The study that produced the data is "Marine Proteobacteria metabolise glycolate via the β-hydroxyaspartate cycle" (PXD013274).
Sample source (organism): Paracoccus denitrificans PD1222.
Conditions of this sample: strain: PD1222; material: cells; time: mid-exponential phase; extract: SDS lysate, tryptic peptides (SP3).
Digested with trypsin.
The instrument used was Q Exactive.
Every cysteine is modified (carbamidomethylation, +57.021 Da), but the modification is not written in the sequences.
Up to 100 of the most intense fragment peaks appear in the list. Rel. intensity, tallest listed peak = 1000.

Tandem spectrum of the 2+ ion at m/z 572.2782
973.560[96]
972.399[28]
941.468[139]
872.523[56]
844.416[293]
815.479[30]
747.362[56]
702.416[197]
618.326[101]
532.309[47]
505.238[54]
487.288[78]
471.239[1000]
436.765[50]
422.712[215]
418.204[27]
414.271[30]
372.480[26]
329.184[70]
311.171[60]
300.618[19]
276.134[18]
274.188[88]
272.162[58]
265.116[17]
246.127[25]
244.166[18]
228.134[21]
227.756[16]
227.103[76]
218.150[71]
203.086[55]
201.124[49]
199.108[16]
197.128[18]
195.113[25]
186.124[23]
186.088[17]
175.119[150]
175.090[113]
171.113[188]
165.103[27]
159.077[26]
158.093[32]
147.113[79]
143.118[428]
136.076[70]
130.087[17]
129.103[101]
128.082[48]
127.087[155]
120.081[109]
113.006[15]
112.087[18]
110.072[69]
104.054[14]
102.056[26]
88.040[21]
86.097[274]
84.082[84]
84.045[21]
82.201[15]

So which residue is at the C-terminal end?
R = arginine.

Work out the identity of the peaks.
175.119 y1
418.204 y4
505.238 y5
618.326 y6
747.362 y7
844.416 y8
422.712 y8²⁺
941.468 y9
471.239 y9²⁺
203.086 b2
158.093 y1-NH3
175.090 a2
195.113 int(PP)
199.108 int(PE-CO)
201.124 int(LS)
227.103 int(PE)
84.045 immonium E-H2O
86.097 immonium L/I
102.056 immonium E
104.054 immonium M
112.087 immonium R-NH3

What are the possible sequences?
AMPPELSGGER (0.99)